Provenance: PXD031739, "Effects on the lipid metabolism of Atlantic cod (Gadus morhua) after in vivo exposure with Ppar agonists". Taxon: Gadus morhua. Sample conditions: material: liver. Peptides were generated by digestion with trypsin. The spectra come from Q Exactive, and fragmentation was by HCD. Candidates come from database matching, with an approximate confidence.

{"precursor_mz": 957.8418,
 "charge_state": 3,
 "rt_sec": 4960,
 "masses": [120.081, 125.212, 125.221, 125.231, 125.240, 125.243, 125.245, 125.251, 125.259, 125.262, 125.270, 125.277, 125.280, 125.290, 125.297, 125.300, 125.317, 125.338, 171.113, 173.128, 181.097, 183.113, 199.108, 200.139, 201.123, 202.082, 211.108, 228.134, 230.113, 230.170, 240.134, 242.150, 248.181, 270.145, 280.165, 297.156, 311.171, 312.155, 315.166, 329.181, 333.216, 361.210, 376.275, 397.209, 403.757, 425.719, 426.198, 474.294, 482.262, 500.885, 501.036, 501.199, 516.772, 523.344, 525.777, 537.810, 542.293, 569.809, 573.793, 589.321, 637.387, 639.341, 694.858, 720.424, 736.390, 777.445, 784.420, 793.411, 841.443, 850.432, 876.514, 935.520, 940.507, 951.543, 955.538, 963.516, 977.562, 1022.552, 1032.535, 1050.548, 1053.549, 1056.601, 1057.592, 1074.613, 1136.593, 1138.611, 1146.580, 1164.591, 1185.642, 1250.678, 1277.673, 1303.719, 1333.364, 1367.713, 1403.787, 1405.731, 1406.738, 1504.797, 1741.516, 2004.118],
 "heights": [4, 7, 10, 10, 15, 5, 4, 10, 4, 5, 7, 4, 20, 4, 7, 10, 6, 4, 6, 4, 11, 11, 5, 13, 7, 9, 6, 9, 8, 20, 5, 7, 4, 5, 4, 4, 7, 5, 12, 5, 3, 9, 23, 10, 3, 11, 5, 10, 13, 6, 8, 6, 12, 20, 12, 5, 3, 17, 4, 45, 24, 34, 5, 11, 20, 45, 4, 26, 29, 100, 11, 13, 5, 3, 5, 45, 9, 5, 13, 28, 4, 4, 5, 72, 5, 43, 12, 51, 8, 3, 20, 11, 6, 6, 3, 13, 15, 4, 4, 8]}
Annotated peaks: 376.275 y1; 523.344 y2; 637.387 y3; 784.420 y4; 841.443 y5; 940.507 y6; 1138.611 y8; 569.809 y8++; 1367.713 y10; 361.210 b1; 474.294 b2; 589.321 b3; 736.390 b4; 793.411 b5; 850.432 b6; 963.516 b7; 1050.548 b8; 1164.591 b9; 1277.673 b10; 1405.731 b11; 1504.797 b12; 720.424 y4-CH4SO; 777.445 y5-CH4SO; 876.514 y6-CH4SO; 977.562 y7-CH4SO; 1074.613 y8-CH4SO; 537.810 y8-CH4SO++; 1303.719 y10-CH4SO; 1032.535 b8-H2O; 1146.580 b9-H2O; 333.216 a1; 935.520 a7; 1022.552 a8; 1136.593 a9; 171.113 GL internal; 173.128 LS-CO internal; 181.097 PT-H2O internal; 183.113 LS-H2O internal; 199.108 PT internal; 200.139 NL-CO internal; 201.123 LS internal; 202.082 SN internal; 228.134 NL internal; 230.113 TQ internal; 242.150 LQ internal; 297.156 LSN-H2O internal; 311.171 QVT-H2O internal; 315.166 LSN internal; 329.181 QVT internal; 120.081 imm. F; 230.170 tag ion; 1406.738 b11 M+1
Call: [+229.1629]-MLDFGGLSNLQVTQPTVGM[+15.9949]NFK[+229.1629], high, 99%
Formula: C122[13C]8H209N29[15N]2O37S2
Calculated mass: 2870.5076 Da
Mass error: -1.4 ppm
Explained intensity: 72%
Cleavages seen: 19 of 21